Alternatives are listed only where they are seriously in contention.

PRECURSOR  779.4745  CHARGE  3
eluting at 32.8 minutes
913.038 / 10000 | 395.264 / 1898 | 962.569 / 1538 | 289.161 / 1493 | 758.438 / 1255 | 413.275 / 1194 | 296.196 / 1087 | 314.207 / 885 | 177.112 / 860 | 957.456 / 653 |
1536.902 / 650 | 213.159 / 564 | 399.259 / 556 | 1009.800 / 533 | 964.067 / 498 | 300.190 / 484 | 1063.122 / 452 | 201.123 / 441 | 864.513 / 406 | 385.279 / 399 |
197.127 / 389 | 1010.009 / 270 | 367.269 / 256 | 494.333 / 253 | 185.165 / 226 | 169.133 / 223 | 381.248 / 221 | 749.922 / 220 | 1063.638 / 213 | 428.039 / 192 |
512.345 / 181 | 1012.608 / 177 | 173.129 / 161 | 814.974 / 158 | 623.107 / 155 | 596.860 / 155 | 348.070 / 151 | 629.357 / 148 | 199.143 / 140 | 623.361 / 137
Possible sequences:
1) VLTVVPVIPPELRPLVPLDGGR [90%]
Modifications: none
Formula: C109H186N28O28
Calculated mass: 2335.3991 Da
Mass error: +1.1 ppm
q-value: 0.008
Source protein: DNA-directed RNA polymerase subunit beta' (rpoC, Q9AAU1)
Protein positions: 240-261
Precursor neutral mass: 2335.402 Da
Assigned peaks: 289.161 (y3), 596.860 (y11²⁺), 758.438 (y14²⁺), 814.974 (y15²⁺), 864.513 (y16²⁺), 913.038 (y17²⁺), 962.569 (y18²⁺), 213.159 (b2), 314.207 (b3), 413.275 (b4), 512.345 (b5), 749.922 (y14-NH3²⁺), 296.196 (b3-H2O), 395.264 (b4-H2O), 494.333 (b5-H2O), 185.165 (a2), 385.279 (a4), 169.133 (int VP-CO), 173.129 (int TV-CO), 197.127 (int VP), 199.143 (int VV), 201.123 (int TV), 300.190 (int TVV)

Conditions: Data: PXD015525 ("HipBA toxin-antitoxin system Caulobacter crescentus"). In terms of species, the sample is from Caulobacter vibrioides NA1000. Sample details: strain: NA1000; material: cells; genotype: wild type; time: exponential phase; medium: PYE; extract: SCX fraction, IMAC phosphopeptide enrichment. Digested with trypsin. Data were collected with HCD fragmentation on Q Exactive.